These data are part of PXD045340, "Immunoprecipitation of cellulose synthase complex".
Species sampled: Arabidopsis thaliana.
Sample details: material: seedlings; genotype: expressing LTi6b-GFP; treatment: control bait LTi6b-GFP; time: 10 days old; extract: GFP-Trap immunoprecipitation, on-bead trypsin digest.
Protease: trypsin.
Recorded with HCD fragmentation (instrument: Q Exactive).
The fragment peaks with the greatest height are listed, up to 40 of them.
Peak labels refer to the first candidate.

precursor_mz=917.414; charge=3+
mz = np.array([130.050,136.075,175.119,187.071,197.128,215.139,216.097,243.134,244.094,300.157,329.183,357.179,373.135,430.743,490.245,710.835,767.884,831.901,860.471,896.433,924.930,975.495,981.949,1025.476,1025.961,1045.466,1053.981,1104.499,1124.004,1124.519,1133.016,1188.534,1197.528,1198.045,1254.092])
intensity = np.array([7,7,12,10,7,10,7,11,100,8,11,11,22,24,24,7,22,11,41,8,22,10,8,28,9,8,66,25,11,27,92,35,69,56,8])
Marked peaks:
175.119	y1
490.245	y4
860.471	y7
430.743	y7++
975.495	y8
710.835	y12++
831.901	y14++
896.433	y15++
924.930	y16++
981.949	y17++
1025.476	y18++
1053.981	y19++
1104.499	y20++
1133.016	y21++
1197.528	y22++
1254.092	y23++
244.094	b3
357.179	b4
1045.466	y19-NH3++
1124.004	y21-H2O++
1124.519	y21-NH3++
1188.534	y22-H2O++
216.097	a3
329.183	a4
187.071	internal GE
215.139	internal EI-CO
243.134	internal EI
300.157	internal GEI
Possible identities: {"GGEIEGTGSNGEELQMADDTRLPMSR": "99%"}
PTMs: none | Molecular formula: C109H180N34O45S2 | Bonds covered: 15 of 25 | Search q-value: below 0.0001 | Residues whose order the peaks leave open: G1-E3, E13-L14, Q15-D18, T20-L22, P23-S25